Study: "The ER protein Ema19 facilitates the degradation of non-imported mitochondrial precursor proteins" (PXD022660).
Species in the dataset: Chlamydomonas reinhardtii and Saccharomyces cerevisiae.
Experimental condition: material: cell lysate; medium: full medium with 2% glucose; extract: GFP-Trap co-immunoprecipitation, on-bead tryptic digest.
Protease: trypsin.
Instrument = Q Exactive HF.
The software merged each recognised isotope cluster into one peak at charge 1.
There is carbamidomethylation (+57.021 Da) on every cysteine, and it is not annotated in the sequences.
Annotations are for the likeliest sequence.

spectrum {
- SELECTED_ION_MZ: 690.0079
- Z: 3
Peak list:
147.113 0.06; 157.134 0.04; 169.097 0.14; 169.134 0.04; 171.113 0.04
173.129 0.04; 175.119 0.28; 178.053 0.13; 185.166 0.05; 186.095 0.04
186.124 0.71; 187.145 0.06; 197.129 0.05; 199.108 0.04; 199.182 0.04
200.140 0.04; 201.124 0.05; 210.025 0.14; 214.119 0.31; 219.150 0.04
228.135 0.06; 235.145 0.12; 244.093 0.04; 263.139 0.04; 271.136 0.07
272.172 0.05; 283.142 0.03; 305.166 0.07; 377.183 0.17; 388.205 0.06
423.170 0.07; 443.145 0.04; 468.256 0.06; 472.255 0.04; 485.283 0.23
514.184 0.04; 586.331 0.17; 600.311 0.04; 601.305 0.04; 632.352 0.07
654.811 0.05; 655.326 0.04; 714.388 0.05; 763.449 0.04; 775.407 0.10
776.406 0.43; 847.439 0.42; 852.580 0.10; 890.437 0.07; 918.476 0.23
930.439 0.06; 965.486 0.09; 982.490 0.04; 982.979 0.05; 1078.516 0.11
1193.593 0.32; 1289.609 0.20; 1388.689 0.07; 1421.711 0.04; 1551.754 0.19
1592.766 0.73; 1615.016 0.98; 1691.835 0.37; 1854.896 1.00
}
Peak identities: y1 +R = 175.119 | y6 = 775.407 | y6(2+) = 388.205 | y7 +D = 890.437 | y10 +FVG = 1193.593 | y11(2+) +D = 654.811 | y12 +I = 1421.711 | y14 +GN = 1592.766 | y15 +V = 1691.835 | y16 +Y = 1854.896 | b2 +NV = 214.119 | b3 +Y = 377.183 | a2 = 186.124 | int(SL-CO) = 173.129 | int(NI-CO) = 200.140 | int(SL) = 201.124 | int(NI) = 228.135 | int(VY-CO) = 235.145 | int(VY) = 263.139 | int(DSLR) = 472.255
Call: NVYVGNIDFVGDSLRDER - 99%
PTMs: none
Elemental formula: C89H138N26O31
Calculated mass: 2067.0021 Da
Error: -0.1 ppm
Backbone bonds with an ion: 9 of 17
Protein's organism: Saccharomyces cerevisiae
Precursor neutral mass: 2067.002 Da
Order not shown by the fragments: N1-V2, G5-N6, F9-G11, S13-E17